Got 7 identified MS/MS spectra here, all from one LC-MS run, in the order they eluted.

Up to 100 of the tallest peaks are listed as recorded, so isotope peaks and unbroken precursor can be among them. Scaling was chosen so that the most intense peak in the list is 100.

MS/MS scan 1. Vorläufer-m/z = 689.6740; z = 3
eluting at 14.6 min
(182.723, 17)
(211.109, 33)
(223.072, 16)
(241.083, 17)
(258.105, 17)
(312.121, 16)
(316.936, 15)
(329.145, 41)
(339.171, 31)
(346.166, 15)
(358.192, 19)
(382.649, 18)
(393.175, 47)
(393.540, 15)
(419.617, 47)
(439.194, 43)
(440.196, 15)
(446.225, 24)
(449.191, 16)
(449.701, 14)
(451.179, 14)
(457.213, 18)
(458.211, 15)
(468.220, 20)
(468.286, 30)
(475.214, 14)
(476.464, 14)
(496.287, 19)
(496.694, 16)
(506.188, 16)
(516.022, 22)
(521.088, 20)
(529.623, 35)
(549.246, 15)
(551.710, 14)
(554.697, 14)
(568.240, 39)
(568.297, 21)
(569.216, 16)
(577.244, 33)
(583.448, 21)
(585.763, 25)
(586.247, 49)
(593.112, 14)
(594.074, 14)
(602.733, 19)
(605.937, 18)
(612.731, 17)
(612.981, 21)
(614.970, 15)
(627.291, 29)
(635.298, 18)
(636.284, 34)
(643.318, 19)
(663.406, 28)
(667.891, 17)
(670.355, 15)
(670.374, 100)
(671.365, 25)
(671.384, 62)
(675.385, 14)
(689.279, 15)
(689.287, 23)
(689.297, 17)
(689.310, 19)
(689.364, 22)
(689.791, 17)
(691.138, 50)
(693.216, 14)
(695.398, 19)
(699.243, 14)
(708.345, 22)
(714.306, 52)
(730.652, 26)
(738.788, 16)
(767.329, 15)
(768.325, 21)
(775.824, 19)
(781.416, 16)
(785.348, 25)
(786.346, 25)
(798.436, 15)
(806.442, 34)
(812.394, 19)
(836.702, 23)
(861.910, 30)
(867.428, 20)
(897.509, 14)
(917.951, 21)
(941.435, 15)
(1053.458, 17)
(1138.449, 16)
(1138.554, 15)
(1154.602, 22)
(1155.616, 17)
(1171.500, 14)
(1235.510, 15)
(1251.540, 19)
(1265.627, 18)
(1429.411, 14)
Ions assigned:
  670.374 y6+
  798.436 y7+ +Q
  897.509 y8+ +V
  1154.602 y10+ +EQ
  258.105 b2+ +EQ
  329.145 b3+ +A
  457.213 b4+ +Q
  586.247 b5+ +E
  714.306 b6+ +Q
  785.348 b7+ +A
  781.416 y7-NH3+
  1265.627 y11-NH3+
  241.083 b2-NH3+
  312.121 b3-NH3+
  439.194 b4-H2O+
  568.240 b5-H2O+
  569.216 b5-NH3+
  767.329 b7-H2O+
  768.325 b7-NH3+
  1251.540 b11-H2O+
  440.196 b4-H2O+ 13C
  671.384 y6+ 13C
  786.346 b7+ 13C
Interpretation: EQAQEQAQEQVQPKPLES
Probability: 99%
Competing matches: n/a

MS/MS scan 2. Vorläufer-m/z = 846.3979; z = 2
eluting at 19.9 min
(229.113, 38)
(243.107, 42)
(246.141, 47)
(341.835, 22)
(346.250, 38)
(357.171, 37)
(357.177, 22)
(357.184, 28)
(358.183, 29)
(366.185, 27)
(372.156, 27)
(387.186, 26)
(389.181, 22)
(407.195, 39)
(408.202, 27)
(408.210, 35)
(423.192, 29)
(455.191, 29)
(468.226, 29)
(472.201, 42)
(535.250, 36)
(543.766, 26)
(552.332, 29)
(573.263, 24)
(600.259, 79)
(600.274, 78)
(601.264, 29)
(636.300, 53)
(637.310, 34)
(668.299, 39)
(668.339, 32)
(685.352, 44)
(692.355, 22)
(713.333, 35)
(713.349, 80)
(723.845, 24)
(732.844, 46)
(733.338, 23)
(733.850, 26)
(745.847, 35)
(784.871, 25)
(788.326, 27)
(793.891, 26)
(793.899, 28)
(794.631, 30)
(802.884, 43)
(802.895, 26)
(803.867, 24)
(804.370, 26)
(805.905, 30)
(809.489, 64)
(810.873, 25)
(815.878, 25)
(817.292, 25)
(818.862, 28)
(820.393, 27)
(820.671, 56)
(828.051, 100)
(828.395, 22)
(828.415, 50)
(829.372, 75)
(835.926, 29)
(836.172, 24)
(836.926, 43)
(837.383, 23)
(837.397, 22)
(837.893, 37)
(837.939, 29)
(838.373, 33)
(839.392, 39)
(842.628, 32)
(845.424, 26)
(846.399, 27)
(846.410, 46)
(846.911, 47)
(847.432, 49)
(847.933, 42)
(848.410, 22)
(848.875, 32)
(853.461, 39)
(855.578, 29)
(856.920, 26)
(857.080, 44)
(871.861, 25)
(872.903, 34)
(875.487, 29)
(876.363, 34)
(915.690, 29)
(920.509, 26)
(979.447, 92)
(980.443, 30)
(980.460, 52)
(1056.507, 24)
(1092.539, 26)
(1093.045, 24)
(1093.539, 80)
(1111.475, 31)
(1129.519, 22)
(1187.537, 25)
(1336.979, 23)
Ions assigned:
  407.195 y3+ +EMK
  535.250 y4+ +Q
  636.300 y5+ +T
  979.447 y8+ +NTQ
  1092.539 y9+ +I
  357.177 b3+ +DLQ
  472.201 b4+ +D
  600.259 b5+ +Q
  713.349 b6+ +I
  1056.507 b9+ +NTQ
  389.181 y3-H2O+
  685.352 a6+
  837.397 prec-H2O++
  837.893 prec-NH3++
  846.399 prec++
  601.264 b5+ 13C
  980.443 y8+ 13C
Interpretation: DLQDQINTQTQEMK
Probability: 99%
Competing matches: n/a

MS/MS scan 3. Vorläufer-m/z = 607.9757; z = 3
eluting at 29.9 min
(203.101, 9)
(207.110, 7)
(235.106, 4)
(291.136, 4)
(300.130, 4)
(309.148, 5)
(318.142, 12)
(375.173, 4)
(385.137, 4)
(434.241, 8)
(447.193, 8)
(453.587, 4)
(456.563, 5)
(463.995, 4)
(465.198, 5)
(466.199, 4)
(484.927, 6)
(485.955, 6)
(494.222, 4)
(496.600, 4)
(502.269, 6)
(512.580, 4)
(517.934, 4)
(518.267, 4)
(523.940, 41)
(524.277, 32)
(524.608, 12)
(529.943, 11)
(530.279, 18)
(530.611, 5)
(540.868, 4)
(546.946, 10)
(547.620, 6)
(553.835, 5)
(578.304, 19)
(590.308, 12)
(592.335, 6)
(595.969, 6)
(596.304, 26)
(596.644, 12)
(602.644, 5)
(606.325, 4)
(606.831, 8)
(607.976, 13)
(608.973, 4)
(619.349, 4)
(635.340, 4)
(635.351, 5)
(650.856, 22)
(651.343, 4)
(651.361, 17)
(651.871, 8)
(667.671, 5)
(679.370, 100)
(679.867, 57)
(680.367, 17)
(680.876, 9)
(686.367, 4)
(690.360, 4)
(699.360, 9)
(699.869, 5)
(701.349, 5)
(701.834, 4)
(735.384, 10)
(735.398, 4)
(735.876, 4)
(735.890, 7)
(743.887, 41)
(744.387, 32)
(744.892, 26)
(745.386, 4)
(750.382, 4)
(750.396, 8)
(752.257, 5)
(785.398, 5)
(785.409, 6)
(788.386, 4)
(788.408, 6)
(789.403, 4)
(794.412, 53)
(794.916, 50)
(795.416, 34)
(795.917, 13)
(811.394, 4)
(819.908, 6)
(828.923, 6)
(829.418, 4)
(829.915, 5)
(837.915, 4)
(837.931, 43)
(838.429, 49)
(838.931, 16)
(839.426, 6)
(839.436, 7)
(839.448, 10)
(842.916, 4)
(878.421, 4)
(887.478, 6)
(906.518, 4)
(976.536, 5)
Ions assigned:
  976.536 y9+
  650.856 y12++ +PNL
  679.370 y13++ +G
  743.887 y14++ +E
  794.412 y15++ +T
  529.943 y15+++
  837.931 y16++ +S
  235.106 b2+ +FS
  465.198 b4+ +TE
  735.384 y14-NH3++
  785.409 y15-H2O++
  828.923 y16-H2O++
  318.142 b3-H2O+
  447.193 b4-H2O+
  207.110 a2+
  607.976 prec+++
  530.279 y15+++ 13C
  530.611 y15+++ 13C2
  651.361 y12++ 13C
  679.867 y13++ 13C
  680.367 y13++ 13C2
  735.890 y14-NH3++ 13C
  744.387 y14++ 13C
  744.892 y14++ 13C2
  794.916 y15++ 13C
  795.416 y15++ 13C2
  795.917 y15++ 13C3
  829.418 y16-H2O++ 13C
  829.915 y16-H2O++ 13C2
  838.429 y16++ 13C
  838.931 y16++ 13C2
  839.426 y16++ 13C3
  839.436 y16++ 13C3
Interpretation: FSTEGPNLVTRCKDALA
Probability: 99%
Competing matches: n/a

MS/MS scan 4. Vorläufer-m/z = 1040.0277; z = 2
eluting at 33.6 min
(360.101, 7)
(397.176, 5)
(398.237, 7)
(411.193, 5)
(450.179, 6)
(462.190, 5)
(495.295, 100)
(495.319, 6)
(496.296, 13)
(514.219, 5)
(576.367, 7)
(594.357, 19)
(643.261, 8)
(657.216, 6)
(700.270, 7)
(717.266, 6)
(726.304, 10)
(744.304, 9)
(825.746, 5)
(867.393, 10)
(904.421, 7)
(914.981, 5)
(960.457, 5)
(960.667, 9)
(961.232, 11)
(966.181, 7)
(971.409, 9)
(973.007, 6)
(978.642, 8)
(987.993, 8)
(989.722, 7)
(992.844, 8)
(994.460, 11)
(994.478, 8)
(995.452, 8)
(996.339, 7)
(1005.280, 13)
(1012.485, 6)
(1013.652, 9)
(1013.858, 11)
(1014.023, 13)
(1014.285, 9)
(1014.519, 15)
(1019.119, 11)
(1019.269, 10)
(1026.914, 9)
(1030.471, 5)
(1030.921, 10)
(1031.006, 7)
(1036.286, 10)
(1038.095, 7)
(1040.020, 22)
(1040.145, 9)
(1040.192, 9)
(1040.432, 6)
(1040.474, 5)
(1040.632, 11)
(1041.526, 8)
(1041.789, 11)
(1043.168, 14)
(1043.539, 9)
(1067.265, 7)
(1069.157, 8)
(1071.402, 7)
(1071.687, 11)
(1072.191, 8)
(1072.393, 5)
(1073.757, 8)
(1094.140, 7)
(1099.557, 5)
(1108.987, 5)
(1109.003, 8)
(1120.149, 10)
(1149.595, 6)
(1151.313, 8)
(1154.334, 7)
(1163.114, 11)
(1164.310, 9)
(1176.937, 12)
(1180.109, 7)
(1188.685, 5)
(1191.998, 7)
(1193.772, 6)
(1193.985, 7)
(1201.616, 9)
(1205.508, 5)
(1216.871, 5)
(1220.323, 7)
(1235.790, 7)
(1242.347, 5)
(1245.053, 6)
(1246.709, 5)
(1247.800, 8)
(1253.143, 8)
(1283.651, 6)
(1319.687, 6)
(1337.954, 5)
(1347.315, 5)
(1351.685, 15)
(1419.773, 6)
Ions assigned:
  398.237 y4+
  495.295 y5+ +P
  594.357 y6+ +V
  1188.685 y12+
  360.101 b3+ +EDD
  643.261 b6-H2O+
  744.304 b7-H2O+
  1031.006 prec-H2O++
  1040.020 prec++
  496.296 y5+ 13C
Interpretation: EDDVTTTEELAPALVPPPKG
Probability: 90%
Competing matches: n/a

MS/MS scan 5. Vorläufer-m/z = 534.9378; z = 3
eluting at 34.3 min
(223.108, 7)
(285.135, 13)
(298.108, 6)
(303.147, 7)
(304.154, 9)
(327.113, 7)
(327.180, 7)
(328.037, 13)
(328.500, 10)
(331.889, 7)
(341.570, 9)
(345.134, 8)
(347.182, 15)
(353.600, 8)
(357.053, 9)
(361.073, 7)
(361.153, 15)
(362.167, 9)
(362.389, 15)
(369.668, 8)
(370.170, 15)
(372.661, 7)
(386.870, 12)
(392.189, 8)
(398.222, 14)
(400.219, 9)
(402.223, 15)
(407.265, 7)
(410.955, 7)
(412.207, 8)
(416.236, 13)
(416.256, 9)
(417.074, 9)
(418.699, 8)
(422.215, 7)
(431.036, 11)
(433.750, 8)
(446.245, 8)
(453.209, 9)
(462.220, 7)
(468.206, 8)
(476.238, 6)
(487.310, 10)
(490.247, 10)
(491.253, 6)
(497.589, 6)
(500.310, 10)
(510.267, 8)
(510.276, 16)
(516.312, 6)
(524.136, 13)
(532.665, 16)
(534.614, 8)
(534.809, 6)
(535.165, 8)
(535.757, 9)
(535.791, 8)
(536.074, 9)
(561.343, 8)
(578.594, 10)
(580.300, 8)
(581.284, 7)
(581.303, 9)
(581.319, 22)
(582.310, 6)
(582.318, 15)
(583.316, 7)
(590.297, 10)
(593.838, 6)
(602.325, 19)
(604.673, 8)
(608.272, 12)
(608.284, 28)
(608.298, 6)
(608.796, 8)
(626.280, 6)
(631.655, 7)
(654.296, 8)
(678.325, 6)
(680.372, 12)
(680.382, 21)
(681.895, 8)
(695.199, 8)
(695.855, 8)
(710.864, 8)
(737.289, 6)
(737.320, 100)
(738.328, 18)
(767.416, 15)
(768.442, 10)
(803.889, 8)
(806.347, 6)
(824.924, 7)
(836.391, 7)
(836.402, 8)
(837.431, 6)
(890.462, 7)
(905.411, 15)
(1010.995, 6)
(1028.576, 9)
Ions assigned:
  407.265 y3+ +KLF
  510.276 y4+ +C
  581.319 y5+ +A
  680.382 y6+ +V
  767.416 y7+ +S
  433.750 y8++ +V
  422.215 b4+
  608.284 b6+ +GE
  737.320 b7+ +E
  836.391 b8+ +V
  418.699 b8++
  462.220 b9++ +S
  347.182 b3-H2O+
  905.411 b9-H2O+
  453.209 b9-H2O++
  654.296 b13-NH3++
  710.864 b14-NH3++
  303.147 ACK internal
  361.153 SVAC internal
  416.236 ACKL internal
  582.318 y5+ 13C
  738.328 b7+ 13C
Interpretation: HNLGGEEVSVACKLF
Probability: 99%
Competing matches: n/a

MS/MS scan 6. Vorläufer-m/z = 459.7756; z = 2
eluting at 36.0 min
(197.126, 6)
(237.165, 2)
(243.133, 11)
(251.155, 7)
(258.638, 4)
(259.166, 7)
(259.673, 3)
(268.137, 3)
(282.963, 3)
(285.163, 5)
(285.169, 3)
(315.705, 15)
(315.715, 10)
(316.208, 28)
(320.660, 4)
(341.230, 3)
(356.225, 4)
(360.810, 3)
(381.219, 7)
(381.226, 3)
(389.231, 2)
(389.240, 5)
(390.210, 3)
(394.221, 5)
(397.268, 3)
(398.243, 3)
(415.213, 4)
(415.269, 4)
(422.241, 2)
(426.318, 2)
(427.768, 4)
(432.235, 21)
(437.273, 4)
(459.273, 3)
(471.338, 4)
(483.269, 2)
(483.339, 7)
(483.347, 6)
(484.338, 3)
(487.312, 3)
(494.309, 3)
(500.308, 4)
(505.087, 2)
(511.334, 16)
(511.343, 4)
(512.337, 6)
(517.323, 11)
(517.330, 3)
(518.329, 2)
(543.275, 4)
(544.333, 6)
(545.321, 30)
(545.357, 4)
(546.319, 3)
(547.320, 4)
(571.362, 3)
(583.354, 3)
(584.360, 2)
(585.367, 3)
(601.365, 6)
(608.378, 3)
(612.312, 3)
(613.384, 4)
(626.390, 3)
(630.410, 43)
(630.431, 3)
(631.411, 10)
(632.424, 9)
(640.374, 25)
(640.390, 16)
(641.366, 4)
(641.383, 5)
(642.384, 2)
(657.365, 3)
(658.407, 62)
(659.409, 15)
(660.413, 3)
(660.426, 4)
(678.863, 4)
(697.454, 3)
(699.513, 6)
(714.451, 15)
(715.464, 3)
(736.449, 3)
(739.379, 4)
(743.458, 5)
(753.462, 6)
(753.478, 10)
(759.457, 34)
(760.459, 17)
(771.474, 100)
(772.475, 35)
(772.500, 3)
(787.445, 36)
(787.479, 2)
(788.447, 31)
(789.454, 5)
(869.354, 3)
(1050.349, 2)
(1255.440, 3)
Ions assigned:
  487.312 y4+
  714.451 y6+ +AR
  771.474 y7+ +G
  432.235 b4+
  545.321 b5+ +L
  658.407 b6+ +L
  787.445 b7+ +E
  394.221 b7++
  243.133 y2-H2O+
  626.390 y5-NH3+
  753.462 y7-H2O+
  415.213 b4-NH3+
  640.390 b6-H2O+
  517.323 a5+
  630.410 a6+
  285.169 GAR internal
  341.230 ARL internal
  518.329 a5+ 13C
  631.411 a6+ 13C
  659.409 b6+ 13C
  660.413 b6+ 13C2
  772.475 y7+ 13C
  788.447 b7+ 13C
  789.454 b7+ 13C2
Interpretation: FGARLLEL
Probability: 99%
Competing matches: n/a

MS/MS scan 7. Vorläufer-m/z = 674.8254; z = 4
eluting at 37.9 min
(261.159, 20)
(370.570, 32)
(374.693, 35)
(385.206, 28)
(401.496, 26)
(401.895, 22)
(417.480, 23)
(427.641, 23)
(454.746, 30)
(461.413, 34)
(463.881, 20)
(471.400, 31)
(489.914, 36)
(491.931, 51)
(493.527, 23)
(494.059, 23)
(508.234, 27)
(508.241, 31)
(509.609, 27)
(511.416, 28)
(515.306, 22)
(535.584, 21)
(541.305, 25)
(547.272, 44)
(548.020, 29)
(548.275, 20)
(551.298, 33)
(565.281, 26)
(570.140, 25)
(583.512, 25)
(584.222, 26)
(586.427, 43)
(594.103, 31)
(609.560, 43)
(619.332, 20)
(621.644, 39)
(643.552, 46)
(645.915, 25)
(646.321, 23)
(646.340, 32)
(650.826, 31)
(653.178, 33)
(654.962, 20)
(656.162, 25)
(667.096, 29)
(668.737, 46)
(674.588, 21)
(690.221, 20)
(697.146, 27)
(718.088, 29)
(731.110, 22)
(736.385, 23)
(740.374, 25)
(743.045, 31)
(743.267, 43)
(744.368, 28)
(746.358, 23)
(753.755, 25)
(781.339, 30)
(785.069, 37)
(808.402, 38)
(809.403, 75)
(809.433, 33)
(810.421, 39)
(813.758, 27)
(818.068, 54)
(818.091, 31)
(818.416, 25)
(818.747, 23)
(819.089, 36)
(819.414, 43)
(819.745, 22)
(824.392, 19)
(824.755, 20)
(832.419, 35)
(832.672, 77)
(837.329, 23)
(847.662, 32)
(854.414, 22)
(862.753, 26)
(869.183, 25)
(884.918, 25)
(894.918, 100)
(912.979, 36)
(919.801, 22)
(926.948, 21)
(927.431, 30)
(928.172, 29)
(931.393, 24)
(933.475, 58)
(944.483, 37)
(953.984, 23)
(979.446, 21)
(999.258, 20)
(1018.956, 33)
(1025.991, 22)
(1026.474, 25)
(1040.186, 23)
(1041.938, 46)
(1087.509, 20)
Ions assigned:
  547.272 y5+
  646.340 y6+ +V
  809.403 y7+ +Y
  454.746 y8++ +V
  743.045 y19+++
  818.068 y21+++ +PQ
  894.918 b15++
  1025.991 b17++ +VY
  548.275 y5+ 13C
Interpretation: DEPQSQWDKVKDFANVYVDAVKD
Probability: 90%
Competing matches: n/a

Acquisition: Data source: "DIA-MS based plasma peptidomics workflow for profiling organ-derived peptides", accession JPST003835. The specimen is from Mus musculus. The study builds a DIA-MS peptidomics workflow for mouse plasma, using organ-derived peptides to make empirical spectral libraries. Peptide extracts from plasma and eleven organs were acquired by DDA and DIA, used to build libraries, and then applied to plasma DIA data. A protease was not used on the sample before the peptides were measured. The experiment used timsTOF HT as its mass spectrometer.